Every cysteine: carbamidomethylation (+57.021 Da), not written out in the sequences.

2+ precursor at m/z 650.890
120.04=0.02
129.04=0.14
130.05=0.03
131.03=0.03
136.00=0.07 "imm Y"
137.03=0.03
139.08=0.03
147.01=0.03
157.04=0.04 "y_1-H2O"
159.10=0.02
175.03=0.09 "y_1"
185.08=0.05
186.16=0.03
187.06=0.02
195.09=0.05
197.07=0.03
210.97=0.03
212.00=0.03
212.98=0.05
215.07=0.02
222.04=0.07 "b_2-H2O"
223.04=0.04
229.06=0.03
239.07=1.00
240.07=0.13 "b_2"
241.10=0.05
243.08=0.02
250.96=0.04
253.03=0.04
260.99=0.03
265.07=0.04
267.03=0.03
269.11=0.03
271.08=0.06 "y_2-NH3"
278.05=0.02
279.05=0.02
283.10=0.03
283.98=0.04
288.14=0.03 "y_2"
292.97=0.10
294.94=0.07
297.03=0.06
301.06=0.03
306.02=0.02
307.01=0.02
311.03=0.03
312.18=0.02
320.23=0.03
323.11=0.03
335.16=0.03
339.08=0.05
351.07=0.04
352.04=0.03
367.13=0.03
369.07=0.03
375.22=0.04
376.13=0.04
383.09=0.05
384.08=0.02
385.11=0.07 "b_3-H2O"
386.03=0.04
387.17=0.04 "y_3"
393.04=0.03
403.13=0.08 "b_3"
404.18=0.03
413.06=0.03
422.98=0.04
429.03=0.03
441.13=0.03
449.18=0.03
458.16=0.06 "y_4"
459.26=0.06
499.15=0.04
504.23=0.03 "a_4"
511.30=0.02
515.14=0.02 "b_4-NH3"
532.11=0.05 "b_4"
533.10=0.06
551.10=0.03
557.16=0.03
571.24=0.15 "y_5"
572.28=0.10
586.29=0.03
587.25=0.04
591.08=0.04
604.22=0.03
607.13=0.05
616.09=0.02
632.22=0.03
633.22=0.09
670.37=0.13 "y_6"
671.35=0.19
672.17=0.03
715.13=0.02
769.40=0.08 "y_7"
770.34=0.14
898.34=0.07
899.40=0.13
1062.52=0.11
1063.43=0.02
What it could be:
  [-17.0265]-QKYEVVLAVLR - very strong, 99%
Monoisotopic mass: 1299.7551 Da; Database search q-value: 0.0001; Protein match: Uncharacterized protein ORF107 (ORF107, F1D1C9); Protein positions: 48-58

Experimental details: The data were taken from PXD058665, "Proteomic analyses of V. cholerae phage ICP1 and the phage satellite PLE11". The study covers Vibrio cholerae O1 biovar El Tor str. N16961 and Vibrio phage ICP1_2006_E. Conditions of this sample: strain: ICP1_2006_Dha_E deltaCRISPR deltacas2-3; material: purified ICP1 virions; genotype: PLE-negative host; treatment: infection with ICP1_2006_Dha_E deltaCRISPR deltacas2-3 at MOI 2.5. The digestion used trypsin. Mass spectrometer: Orbitrap Fusion Lumos. Fragmentation method: HCD. Fragment tolerance: 0.5 m/z.